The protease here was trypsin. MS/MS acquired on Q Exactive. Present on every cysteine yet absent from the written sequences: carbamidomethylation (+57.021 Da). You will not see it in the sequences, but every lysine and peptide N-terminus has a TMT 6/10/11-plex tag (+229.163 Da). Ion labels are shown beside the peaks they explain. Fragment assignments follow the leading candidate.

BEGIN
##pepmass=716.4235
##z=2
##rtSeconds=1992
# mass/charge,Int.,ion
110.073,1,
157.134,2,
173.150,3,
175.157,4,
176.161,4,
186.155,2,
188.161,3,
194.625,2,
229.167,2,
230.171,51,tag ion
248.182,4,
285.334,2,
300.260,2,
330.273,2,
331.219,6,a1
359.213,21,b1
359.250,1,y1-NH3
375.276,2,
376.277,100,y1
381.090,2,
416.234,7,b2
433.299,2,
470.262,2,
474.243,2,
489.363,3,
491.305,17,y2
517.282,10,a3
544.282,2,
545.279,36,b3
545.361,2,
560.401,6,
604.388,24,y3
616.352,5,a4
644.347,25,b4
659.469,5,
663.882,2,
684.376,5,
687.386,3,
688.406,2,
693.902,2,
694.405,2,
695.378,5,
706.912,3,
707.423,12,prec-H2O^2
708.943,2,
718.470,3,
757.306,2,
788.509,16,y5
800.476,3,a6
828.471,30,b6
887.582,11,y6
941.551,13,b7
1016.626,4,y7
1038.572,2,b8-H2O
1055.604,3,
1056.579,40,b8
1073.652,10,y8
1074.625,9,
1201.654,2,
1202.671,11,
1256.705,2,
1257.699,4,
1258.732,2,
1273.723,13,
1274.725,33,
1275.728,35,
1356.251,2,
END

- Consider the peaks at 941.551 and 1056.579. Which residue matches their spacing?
  A residue mass of 115.027, that of aspartate (D), matches the observed gap of 115.028.

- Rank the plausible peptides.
  #1 EGEVAIIDK 99%

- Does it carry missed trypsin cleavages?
  Missed sites: 0.